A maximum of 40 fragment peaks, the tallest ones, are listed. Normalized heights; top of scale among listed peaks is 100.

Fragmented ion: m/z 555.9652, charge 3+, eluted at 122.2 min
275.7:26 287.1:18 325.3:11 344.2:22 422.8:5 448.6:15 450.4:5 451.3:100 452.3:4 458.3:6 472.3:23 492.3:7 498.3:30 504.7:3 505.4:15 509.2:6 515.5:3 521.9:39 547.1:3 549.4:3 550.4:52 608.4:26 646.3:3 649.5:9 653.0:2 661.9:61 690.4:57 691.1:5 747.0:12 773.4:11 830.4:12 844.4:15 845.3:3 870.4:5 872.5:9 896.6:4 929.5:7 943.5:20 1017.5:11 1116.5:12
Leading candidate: [Acetyl]-MLGPEGGEGFVVK[TMTpro] (99%)
Calculated monoisotopic mass: 1664.8768 Da | Bonds covered: 7 of 12 | Protein match: Heterogeneous nuclear ribonucleoprotein F (HNRNPF, P52597) | Neutral mass: 1664.874 Da
Assignments:
451.3 y1
661.9 y10++
690.4 y11++
550.4 y2
275.7 y2++
608.4 b12++
344.2 b3
287.1 b2
1116.5 b11
747.0 y12++
1017.5 b10
325.3 y3++
649.5 y3
509.2 b10++
870.4 b9
452.3 y1 isotope
653.0 y10-H2O++

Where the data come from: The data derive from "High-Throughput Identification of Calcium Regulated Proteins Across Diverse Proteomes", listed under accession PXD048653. Sample from Homo sapiens. Experimental condition: strain: HEK293T; material: cell lysate, soluble fraction after heating; treatment: thermal gradient 42-62 °C (PISA); fraction: 2. Protein digestion was performed with trypsin. The spectra come from Orbitrap Eclipse, and fragmentation was by CID. Fragment masses are of low resolution, good to about 0.5 m/z.